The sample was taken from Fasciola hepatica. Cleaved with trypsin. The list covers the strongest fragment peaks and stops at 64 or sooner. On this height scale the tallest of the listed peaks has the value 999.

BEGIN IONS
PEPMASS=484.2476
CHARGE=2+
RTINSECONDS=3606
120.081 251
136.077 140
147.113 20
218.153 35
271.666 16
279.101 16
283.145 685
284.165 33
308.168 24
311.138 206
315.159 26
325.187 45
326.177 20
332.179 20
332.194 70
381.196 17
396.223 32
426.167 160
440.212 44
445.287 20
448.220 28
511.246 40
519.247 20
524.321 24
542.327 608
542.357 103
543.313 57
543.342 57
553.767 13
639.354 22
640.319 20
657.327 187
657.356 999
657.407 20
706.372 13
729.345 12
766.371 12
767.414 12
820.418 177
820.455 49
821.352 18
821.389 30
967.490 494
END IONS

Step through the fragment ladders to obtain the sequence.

Neutral precursor mass: 966.481 Da, from m/z 484.2476 at charge 2+.

y series (read from the C-terminus; start 19.018, water plus a proton):
y1 147.113: +128.095 = K
y2 218.153: +71.040 = A
y3 332.194: +114.041 = N
y5 542.327: +210.133 = a gap that may be L/I + P (this step gives no order)
y6 657.356: +115.029 = D
y7 820.418: +163.062 = Y
Beyond the last y ion, up to the whole peptide (MH+): 147.07 = F

From a start of one proton (1.007), the b ions read from the N-terminal end:
b2 311.138: +310.131 = a gap that may be F + Y (this step gives no order)
b3 426.167: +115.029 = D
b ion 821.389: +395.222 = a gap that this step does not resolve
What remains between the final b ion and the whole peptide (MH+, less water)? 128.09 = K

These steps get as far as FYD[210.133 Da]NAK, leaving the gaps open.

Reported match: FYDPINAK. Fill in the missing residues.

Gap 210.133 -> PI (210.137)
Total: 966.481 Da calculated, 966.481 Da from the precursor.

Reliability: 99%
Peak annotations: 147.11 (y1), 218.15 (y2), 332.19 (y3), 542.33 (y5), 271.67 (y5^2+), 657.36 (y6), 820.42 (y7), 311.14 (b2), 426.17 (b3), 821.39 (b7), 639.35 (y6-H2O), 640.32 (y6-NH3), 283.15 (a2), 967.49 (precursor), 325.19 (internal-PIN), 396.22 (internal-PINA), 440.21 (internal-DPIN), 120.08 (imm F), 136.08 (imm Y)